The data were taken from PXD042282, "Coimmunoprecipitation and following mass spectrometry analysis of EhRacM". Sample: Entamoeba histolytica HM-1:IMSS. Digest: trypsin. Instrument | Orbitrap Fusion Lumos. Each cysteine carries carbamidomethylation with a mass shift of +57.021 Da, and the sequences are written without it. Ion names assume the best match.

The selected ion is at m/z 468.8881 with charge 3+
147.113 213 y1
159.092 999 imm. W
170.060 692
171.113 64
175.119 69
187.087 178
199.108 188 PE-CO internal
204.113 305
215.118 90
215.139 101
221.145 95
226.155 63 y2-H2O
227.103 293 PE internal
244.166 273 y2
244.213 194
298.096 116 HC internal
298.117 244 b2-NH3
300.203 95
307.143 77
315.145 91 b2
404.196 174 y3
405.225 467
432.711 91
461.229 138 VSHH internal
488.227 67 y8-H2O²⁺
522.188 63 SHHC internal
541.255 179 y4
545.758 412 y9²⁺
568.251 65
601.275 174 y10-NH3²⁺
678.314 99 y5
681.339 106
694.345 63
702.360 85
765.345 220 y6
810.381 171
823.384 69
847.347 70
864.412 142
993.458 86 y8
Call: WQPEVSHHCPK
Chance of being right: 99%
Alternative assignments: none found
Calculated monoisotopic mass: 1403.6405 Da
Precursor error: +1.4 ppm
Explained intensity: 55%
Bond coverage: 8 of 10
Precursor neutral mass: 1403.642 Da
Order not fixed by the main ion series: W1-Q2, E4-V5